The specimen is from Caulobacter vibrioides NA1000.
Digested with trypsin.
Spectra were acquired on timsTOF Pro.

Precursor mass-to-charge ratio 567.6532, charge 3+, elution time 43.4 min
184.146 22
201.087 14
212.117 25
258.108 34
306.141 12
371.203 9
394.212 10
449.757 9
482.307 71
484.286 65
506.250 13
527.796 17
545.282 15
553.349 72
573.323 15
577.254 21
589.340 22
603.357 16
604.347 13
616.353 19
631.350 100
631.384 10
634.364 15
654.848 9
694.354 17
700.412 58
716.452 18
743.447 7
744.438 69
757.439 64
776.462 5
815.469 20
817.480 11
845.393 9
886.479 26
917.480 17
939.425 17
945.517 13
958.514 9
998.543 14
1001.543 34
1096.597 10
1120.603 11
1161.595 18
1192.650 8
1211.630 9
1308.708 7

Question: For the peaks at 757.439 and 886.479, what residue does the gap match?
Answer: The interval measures 129.040 and matches glutamate (E), residue mass 129.043.

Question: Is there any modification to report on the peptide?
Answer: Negative.

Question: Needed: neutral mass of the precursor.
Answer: The neutral mass is 1699.938 Da, from (m/z − 1.00728) × 3.

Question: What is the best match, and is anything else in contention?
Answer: RVDLFIAEGFAPLPR, probability 99%

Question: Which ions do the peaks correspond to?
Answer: 482.307 y4 | 553.349 y5 | 700.412 y6 | 757.439 y7 | 886.479 y8 | 371.203 b3 | 484.286 b4 | 631.350 b5 | 744.438 b6 | 815.469 b7 | 1001.543 b9 | 603.357 a5 | 201.087 AE internal | 258.108 AEG internal

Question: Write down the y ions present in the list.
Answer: y4, y5, y6, y7 and y8.